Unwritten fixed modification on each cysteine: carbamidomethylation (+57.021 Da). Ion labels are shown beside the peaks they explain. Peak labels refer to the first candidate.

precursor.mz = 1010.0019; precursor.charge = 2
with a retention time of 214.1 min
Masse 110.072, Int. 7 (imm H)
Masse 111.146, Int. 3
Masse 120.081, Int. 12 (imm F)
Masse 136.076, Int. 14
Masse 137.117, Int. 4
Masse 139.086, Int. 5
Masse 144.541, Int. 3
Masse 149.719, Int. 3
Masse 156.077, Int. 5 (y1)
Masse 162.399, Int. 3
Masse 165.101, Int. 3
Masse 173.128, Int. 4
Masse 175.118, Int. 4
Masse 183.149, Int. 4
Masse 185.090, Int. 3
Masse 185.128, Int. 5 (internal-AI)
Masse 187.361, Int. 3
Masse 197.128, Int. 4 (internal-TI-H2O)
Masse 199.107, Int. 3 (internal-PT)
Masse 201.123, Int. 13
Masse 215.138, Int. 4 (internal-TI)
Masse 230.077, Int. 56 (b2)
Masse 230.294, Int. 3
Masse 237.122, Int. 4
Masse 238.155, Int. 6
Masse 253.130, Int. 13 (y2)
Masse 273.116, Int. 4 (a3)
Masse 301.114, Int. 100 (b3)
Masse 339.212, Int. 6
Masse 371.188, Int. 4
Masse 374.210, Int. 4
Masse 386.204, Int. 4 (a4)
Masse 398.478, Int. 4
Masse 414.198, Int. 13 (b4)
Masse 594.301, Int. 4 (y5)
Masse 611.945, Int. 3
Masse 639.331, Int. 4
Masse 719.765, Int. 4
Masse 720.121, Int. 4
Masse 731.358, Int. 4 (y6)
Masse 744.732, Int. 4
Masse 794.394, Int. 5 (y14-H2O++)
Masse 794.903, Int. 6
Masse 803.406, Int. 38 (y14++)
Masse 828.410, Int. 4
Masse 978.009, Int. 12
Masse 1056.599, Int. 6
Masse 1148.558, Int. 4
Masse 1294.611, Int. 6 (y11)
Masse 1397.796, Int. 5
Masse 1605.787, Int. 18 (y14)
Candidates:
#1 DNAIPTIFDLTSHLNNPH	90%
PTMs: none
Elemental formula: C89H135N25O29
Bonds covered: 8 of 17
Source protein: 52 kDa repressor of the inhibitor of the protein kinase (THAP12, O43422)
Residues whose order the peaks leave open: D1-N2, P5-I7, F8-S12, L14-N16

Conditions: The biological source of the sample is Homo sapiens. Peptide fragmentation: HCD.